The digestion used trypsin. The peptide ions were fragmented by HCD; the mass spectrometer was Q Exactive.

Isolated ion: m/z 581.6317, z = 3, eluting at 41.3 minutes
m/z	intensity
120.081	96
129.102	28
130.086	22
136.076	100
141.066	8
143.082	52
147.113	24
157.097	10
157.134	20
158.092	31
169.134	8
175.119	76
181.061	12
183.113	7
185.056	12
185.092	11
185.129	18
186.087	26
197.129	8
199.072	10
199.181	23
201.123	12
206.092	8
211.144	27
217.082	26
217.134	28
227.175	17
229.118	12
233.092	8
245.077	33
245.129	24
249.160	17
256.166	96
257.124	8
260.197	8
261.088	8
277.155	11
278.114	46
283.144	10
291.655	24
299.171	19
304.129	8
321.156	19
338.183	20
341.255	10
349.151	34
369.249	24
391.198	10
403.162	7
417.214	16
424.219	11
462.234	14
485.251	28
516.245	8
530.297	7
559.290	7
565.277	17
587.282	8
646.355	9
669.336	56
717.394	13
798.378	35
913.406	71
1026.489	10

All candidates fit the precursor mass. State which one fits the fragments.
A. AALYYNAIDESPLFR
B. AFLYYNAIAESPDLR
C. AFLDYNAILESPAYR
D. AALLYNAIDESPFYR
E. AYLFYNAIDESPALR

D
Totals of matched b and y ions: 3 for A, 1 for B, 2 for C, 13 for D and 1 for E.

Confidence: firm, 99%
Fragment ions:
mz,ion
120.081,Imm-F
136.076,Imm-Y
143.082,b2
157.097,internal SP-CO
157.134,internal AL-CO
158.092,y1-NH3
175.119,y1
185.092,internal SP
185.129,internal AL
186.087,internal NA
199.072,internal ES-H2O
199.181,internal LL-CO
201.123,internal ID-CO
217.082,internal ES
217.134,internal PF-CO
227.175,internal LL
229.118,internal ID
245.077,internal DE
245.129,internal PF
249.160,internal LY-CO
256.166,b3
277.155,internal LY
278.114,internal YN
283.144,y4-NH3^2+
291.655,y4^2+
299.171,internal NAI
321.156,y2-NH3
338.183,y2
341.255,a4
349.151,internal YNA
369.249,b4
391.198,internal LYN
462.234,internal LYNA
485.251,y3
565.277,y4-NH3
646.355,b6
669.336,y5
717.394,b7
798.378,y6
913.406,y7
1026.489,y8